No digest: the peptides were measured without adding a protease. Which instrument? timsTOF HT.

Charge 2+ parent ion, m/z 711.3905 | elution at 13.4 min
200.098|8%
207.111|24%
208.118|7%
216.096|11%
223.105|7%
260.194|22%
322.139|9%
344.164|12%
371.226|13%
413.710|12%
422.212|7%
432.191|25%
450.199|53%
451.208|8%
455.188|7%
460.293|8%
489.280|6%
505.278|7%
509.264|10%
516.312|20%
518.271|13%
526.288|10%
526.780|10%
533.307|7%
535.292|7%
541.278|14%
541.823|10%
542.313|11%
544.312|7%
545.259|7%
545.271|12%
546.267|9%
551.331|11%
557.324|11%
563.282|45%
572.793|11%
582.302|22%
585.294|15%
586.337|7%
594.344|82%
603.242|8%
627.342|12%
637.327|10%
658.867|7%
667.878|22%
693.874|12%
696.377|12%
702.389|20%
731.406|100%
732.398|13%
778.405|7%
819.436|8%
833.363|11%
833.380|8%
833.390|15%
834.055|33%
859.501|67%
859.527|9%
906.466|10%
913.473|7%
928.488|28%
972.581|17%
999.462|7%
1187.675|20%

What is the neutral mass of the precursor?
In daltons, 1420.766, from (m/z − 1.00728) × 2.

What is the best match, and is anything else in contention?
SFSQLKSQGAQLK
Confidence in the match: high

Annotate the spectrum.
y2 = 260.194, y5 = 516.312, y7 = 731.406, y8 = 859.501, y9 = 972.581, y11 = 1187.675, y11++ = 594.344, y12++ = 667.878, b3 = 322.139, b4 = 450.199, b5 = 563.282, b7 = 778.405, b8 = 906.466, y3-NH3 = 371.226, y6-NH3 = 627.342, y10-H2O++ = 541.823, y10-NH3++ = 542.313, y12-H2O++ = 658.867, b4-H2O = 432.191, b5-H2O = 545.271, b11-H2O++ = 572.793, a2 = 207.111, p-H2O++ = 702.389, int SQ = 216.096

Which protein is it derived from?
Svs2 protein (Semg1, Q3B802), residues 229 to 241; number of other genes with the same peptide: 1.

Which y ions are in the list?
y2, y5, y7, y8, y9, y11 and y12.